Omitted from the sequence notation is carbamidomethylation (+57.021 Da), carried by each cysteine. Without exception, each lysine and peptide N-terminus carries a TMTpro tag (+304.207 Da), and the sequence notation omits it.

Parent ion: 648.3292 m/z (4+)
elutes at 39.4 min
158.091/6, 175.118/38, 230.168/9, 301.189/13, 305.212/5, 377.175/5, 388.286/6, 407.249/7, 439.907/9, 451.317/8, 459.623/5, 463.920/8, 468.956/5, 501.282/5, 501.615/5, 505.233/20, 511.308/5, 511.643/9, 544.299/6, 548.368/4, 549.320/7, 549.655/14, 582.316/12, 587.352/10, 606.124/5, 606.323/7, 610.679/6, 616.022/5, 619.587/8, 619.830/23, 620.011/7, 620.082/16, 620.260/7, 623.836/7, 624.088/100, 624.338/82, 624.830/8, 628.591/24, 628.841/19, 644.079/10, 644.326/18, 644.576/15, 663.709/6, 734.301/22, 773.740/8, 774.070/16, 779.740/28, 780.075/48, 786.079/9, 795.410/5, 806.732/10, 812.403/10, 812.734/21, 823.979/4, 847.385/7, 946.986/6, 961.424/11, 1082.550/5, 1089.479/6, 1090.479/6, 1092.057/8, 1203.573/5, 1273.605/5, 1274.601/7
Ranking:
* RAS(+79.97)GKEALQNINDQSDR [99%]
Modified residues: phosphorylation on S3; Error: -10.8 ppm; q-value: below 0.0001; From protein: Dihydropyrimidinase-related protein 2 (DPYSL2, A0A3Q1MFI5); Location: 105-121; Protein's organism: Bos taurus; Measured neutral mass: 2589.288 Da; Stretches of unproven order: R1-E6, A7-L8, S15-D16
Marked peaks:
158.09	y1-NH3
175.12	y1
301.19	b3-H3PO4++
305.21	tag ion
377.18	y3
439.91	b6+++
501.28	b8+++
501.62	b8+++ iso1
505.23	y4
620.26	y5
623.84	precursor-H3PO4++++
644.08	precursor-NH3++++
644.33	precursor-NH3++++ iso1
644.58	precursor-NH3++++ iso2
734.30	y6
847.39	y7
961.42	y8
1089.48	y9
1090.48	y9 iso1
1273.61	y11
1274.60	y11 iso1

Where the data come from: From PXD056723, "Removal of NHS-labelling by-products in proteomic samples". The study's record names Homo sapiens and Bos taurus. Recorded for this sample: strain: Expi293; material: cell line tryptic peptides; treatment: pooled quench conditions; extract: phosphopeptide enriched (Zr IMAC); pooled channels: Tris, hydroxylamine, methylamine quench. Digestion enzyme: trypsin. The peptide ions were fragmented by HCD; the mass spectrometer was Orbitrap Ascend.